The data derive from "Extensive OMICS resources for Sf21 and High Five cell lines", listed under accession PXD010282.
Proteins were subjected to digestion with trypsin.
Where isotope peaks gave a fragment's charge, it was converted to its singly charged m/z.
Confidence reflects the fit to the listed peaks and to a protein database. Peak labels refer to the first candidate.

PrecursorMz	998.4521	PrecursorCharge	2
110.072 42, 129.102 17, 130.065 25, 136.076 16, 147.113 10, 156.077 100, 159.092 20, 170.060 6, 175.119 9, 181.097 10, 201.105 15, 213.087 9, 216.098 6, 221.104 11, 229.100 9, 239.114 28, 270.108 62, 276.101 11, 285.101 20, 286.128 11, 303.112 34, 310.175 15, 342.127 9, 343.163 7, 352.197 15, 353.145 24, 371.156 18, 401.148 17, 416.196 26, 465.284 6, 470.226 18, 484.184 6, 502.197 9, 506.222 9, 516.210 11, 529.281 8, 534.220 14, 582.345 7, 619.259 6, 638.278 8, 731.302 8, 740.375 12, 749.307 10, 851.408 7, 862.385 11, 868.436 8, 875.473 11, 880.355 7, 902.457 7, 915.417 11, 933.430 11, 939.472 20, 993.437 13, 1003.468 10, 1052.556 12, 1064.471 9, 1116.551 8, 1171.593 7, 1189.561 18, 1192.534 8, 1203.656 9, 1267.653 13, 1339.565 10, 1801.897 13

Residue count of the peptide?
Length: 17 residues.

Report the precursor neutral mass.
The neutral mass is 1994.890 Da, from (m/z − 1.00728) × 2.

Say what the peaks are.
156.08: y1, 303.11: y2, 416.20: y3, 529.28: y4, 1003.47: y8, 1116.55: y9, 229.10: b2, 401.15: b4, 502.20: b5, 880.36: b8, 993.44: b9, 1064.47: b10, 1192.53: b11, 1339.57: b12, 239.11: y2-CH4SO, 285.10: y2-H2O, 352.20: y3-CH4SO, 465.28: y4-CH4SO, 740.38: y6-CH4SO, 868.44: y7-CH4SO, 939.47: y8-CH4SO, 1052.56: y9-CH4SO, 1267.65: y11-CH4SO, 484.18: b5-H2O, 201.11: a2, 270.11: internal-PGD, 371.16: internal-PGDT, 534.22: internal-PGDTY, 110.07: immonium H, 136.08: immonium Y

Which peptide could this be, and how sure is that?
1) MPGDTYSQLAQM(+15.99)QILM(+15.99)H, probability 99%

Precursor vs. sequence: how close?
m/z (calc) = 998.4523; error = -0.2 ppm.

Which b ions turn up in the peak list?
b2, b4, b5, b8, b9, b10, b11 and b12.

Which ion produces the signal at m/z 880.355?
m/z: 880.355 | Ion: b8 | Description: the first 8 residues (MPGDTYSQ), charge 1+

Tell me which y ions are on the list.
y1, y2, y3, y4, y8 and y9.